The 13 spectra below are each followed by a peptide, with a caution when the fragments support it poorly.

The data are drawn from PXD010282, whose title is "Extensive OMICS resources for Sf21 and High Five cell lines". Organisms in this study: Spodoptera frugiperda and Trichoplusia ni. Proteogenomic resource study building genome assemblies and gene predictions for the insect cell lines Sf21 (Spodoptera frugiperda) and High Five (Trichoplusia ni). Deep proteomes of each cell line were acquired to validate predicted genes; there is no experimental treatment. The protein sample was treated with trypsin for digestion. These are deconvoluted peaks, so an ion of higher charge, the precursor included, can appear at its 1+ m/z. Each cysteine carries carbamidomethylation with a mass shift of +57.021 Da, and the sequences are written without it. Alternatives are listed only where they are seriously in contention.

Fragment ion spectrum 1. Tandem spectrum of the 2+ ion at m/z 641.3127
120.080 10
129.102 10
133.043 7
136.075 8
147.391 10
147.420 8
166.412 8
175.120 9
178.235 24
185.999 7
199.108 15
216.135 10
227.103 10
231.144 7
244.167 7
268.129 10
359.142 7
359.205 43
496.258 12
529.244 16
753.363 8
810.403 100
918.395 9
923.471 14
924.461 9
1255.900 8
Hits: {"[Formyl]-VACIGAWHPSR": 0.90}
Explained peaks:
C(cam) immonium: 133.043
y1: 175.120
b2: 199.108
b3: 359.142
y3: 359.205
y4: 496.258
b5: 529.244
y7: 810.403
y8: 923.471

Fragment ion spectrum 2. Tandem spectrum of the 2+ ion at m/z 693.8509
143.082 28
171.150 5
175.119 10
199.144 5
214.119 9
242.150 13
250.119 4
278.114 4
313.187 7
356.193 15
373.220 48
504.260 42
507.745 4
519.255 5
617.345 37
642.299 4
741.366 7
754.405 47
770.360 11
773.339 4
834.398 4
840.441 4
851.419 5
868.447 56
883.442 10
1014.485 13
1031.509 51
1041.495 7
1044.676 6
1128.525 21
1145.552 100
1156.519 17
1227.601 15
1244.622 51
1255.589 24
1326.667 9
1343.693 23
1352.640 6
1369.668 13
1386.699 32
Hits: {"[Carbamyl]-VVNYNHLMPTR": 0.85}
Explained peaks:
b1: 143.082
y1: 175.119
internal-VN: 214.119
b2: 242.150
internal-NY-CO: 250.119
internal-NY: 278.114
b3: 356.193
y3: 373.220
y4: 504.260
b8++: 507.745
b4: 519.255
y5: 617.345
y6: 754.405
b6: 770.360
y7-NH3: 851.419
y7: 868.447
b7: 883.442
b8: 1014.485
y8: 1031.509
y9-NH3: 1128.525
y9: 1145.552
y10-NH3: 1227.601
y10: 1244.622
p: 1386.699

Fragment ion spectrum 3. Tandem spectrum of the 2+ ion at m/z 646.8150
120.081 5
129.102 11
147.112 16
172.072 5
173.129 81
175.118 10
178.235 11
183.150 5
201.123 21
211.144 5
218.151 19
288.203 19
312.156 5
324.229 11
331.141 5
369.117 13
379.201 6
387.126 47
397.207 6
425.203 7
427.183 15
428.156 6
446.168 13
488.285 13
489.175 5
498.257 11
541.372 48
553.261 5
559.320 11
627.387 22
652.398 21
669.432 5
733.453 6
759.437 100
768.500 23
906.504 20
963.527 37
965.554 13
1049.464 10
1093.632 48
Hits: {"[Carbamyl]-DGNGFISAAELR": 0.75}
Explained peaks:
F immonium: 120.081
y1: 175.118
y2: 288.203
b4-H2O: 369.117
b4: 387.126
y4: 488.285
y5: 559.320
y7: 759.437
y8: 906.504
y9: 963.527

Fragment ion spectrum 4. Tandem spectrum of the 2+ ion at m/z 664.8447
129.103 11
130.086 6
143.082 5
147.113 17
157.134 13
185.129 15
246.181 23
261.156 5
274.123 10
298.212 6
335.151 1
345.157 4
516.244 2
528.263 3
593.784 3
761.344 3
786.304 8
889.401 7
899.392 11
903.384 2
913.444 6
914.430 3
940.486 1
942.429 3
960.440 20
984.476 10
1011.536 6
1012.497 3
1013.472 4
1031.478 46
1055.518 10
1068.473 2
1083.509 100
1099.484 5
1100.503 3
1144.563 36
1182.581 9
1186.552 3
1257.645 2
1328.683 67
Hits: {"ALIAAQYSGADVK, carrying a sodium ion in place of a proton (+21.982 Da) at an undetermined site": 0.90}
Explained peaks:
y1-H2O: 129.103
y1-NH3: 130.086
internal-AA: 143.082
y1: 147.113
a2: 157.134
b2: 185.129
y2: 246.181
b3: 298.212
y10++: 516.244
y7: 761.344
y8: 889.401
y9-H2O: 942.429
y9: 960.440
y10-H2O: 1013.472
y10: 1031.478
a11: 1055.518
b11: 1083.509
y11: 1144.563
b12: 1182.581
y12: 1257.645
p: 1328.683

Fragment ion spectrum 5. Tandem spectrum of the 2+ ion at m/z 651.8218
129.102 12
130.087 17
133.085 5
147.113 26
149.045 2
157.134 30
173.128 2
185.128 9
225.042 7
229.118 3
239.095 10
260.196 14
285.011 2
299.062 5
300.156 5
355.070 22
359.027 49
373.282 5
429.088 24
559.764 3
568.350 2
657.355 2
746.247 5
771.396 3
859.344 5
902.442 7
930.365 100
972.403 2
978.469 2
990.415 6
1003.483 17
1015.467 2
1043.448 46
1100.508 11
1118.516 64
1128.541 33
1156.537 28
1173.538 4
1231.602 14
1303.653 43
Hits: {"ALDTMNFDILK with a sodium ion in place of a proton (+21.982 Da) (unlocalised)": 0.90}
Explained peaks:
y1-H2O: 129.102
y1-NH3: 130.087
y1: 147.113
a2: 157.134
b2: 185.128
internal-LD: 229.118
y2: 260.196
b3: 300.156
y3: 373.282
y9++: 559.764
y5: 657.355
y6: 771.396
y7: 902.442
b8: 930.365
y8: 1003.483
b9: 1043.448
y9-H2O: 1100.508
y9: 1118.516
a10: 1128.541
b10: 1156.537
y10: 1231.602

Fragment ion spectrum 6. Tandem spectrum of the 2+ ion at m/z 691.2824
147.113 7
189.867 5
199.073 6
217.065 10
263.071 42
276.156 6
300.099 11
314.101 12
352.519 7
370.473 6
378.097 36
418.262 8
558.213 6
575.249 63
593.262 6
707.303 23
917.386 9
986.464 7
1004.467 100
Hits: {"M[Oxidation]DDPTVNW[Oxidation]DEK": 0.75}
Explained peaks:
y1: 147.113
b2-CH4SO: 199.073
b2: 263.071
y2: 276.156
b3-CH4SO: 314.101
b3: 378.097
y4-H2O: 575.249
y4: 593.262
y5: 707.303
y8-H2O: 986.464
y8: 1004.467

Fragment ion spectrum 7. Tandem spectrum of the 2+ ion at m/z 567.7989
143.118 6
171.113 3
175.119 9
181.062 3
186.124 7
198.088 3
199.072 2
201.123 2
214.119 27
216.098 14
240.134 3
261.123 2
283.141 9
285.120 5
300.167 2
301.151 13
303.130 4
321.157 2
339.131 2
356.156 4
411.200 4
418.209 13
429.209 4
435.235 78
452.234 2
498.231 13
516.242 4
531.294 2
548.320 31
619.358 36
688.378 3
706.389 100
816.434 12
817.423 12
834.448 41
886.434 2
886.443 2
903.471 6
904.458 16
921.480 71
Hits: {"[Carbamyl]-GISQSALPYR": 0.90}
Explained peaks:
y1: 175.119
a2: 186.124
internal-SQ-H2O: 198.088
internal-IS: 201.123
b2: 214.119
internal-SQ: 216.098
internal-PY: 261.123
b3-H2O: 283.141
internal-SQS-H2O: 285.120
b3: 301.151
internal-SQS: 303.130
y2-NH3: 321.157
b4-H2O: 411.200
y3-NH3: 418.209
b4: 429.209
y3: 435.235
y8-H2O++: 452.234
b5-H2O: 498.231
b5: 516.242
y4-NH3: 531.294
y4: 548.320
y5: 619.358
y6-H2O: 688.378
y6: 706.389
y7-H2O: 816.434
y7-NH3: 817.423
y7: 834.448
y8-H2O: 903.471
y8-NH3: 904.458
y8: 921.480

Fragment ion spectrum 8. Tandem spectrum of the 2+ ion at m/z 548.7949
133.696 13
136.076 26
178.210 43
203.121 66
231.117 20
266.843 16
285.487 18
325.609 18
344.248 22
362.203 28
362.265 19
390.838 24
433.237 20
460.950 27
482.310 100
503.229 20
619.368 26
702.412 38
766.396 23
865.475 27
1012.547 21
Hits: {"MVVM[Oxidation]HPLPR isolated at M+1": 0.99}
Explained peaks:
a2: 203.121
b2: 231.117
y7++: 433.237
y4: 482.310
y5: 619.368
y6: 766.396
y7: 865.475

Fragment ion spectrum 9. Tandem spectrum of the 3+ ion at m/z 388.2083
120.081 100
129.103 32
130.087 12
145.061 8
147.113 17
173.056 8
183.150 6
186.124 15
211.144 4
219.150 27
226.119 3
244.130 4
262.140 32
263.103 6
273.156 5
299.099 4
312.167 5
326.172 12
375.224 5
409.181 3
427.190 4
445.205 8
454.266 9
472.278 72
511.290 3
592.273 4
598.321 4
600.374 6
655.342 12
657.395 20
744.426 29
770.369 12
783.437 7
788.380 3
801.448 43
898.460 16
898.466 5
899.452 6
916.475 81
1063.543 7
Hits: {"VFN[Deamidated]GSGKPIDK": 0.99}
Explained peaks:
F immonium: 120.081
y1-H2O: 129.103
y1-NH3: 130.087
internal-GS: 145.061
y1: 147.113
internal-N[Deamidated]G: 173.056
internal-PI-CO: 183.150
internal-GK: 186.124
internal-PI: 211.144
a2: 219.150
y2-H2O: 244.130
y2: 262.140
internal-FN[Deamidated]: 263.103
internal-SGK: 273.156
internal-PID: 326.172
y3: 375.224
y4-H2O: 454.266
y4: 472.278
y5: 600.374
y6: 657.395
y7: 744.426
y8-H2O: 783.437
y8: 801.448
y9-H2O: 898.460
y9-NH3: 899.452
y9: 916.475
y10: 1063.543

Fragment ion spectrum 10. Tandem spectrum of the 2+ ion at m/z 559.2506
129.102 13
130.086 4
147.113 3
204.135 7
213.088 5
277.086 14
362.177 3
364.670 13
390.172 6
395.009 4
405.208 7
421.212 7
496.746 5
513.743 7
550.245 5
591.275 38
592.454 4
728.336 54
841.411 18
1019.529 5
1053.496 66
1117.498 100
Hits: {"M[Oxidation]ELHGEGGSGK": 0.99}
Explained peaks:
y1-H2O: 129.102
y1-NH3: 130.086
y1: 147.113
y2: 204.135
b2-CH4SO: 213.088
b2: 277.086
a3: 362.177
y8++: 364.670
b3: 390.172
y5: 405.208
y9++: 421.212
p-H2O++: 550.245
y7: 591.275
y8: 728.336
y9: 841.411
p: 1117.498

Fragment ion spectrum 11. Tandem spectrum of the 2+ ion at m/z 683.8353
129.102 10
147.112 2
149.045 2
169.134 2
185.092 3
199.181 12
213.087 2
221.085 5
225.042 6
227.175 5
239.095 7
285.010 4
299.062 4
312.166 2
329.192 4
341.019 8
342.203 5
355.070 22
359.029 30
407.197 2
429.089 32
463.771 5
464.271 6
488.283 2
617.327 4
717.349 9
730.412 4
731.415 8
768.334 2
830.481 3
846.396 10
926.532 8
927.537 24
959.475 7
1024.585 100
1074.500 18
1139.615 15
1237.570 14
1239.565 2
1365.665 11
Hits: {"KYDIEAWMPGR isolated at M+1": 0.99}
Explained peaks:
y3-NH3: 312.166
y3: 329.192
b3: 407.197
y6: 717.349
y7: 846.396
y8: 959.475
y9: 1074.500
y10: 1237.570
p: 1365.665

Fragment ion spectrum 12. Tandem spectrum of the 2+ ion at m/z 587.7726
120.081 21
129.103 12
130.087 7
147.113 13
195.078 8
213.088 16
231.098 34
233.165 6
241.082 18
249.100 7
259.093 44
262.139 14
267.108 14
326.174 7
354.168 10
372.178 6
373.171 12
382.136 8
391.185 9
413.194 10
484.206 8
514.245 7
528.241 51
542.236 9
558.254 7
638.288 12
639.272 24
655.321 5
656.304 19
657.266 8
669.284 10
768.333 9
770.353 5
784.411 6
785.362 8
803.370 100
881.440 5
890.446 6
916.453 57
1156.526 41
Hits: {"EEIFQHEDK": 0.99}
Explained peaks:
F immonium: 120.081
y1-H2O: 129.103
y1-NH3: 130.087
y1: 147.113
a2: 231.098
b2-H2O: 241.082
internal-HE-H2O: 249.100
b2: 259.093
y2: 262.139
internal-HE: 267.108
b3-H2O: 354.168
b3: 372.178
y3-H2O: 373.171
internal-HED: 382.136
y3: 391.185
internal-FQH: 413.194
y8-H2O++: 514.245
y4: 528.241
internal-FQHE: 542.236
y5-H2O: 638.288
y5-NH3: 639.272
y5: 656.304
y6-H2O: 785.362
y6: 803.370
y7: 916.453

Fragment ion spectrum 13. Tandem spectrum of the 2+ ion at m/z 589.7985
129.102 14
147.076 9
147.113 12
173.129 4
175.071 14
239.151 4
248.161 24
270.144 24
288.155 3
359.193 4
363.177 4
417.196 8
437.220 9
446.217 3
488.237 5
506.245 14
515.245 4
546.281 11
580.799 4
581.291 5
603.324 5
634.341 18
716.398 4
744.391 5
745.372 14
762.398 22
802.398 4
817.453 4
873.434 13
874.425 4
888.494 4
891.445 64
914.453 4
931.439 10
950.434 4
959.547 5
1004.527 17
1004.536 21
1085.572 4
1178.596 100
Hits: {"SSIEQKEETK": 0.99}
Explained peaks:
y1-H2O: 129.102
a2: 147.076
y1: 147.113
b2: 175.071
y2: 248.161
b3-H2O: 270.144
b3: 288.155
y3-H2O: 359.193
b4: 417.196
y7-H2O++: 437.220
y7++: 446.217
y4-H2O: 488.237
y4: 506.245
internal-EQKE: 515.245
y9++: 546.281
p-H2O++: 580.799
p-NH3++: 581.291
y5: 634.341
y6-H2O: 744.391
y6-NH3: 745.372
y6: 762.398
b7: 802.398
y7-H2O: 873.434
y7-NH3: 874.425
y7: 891.445
b8: 931.439
y8: 1004.527
p: 1178.596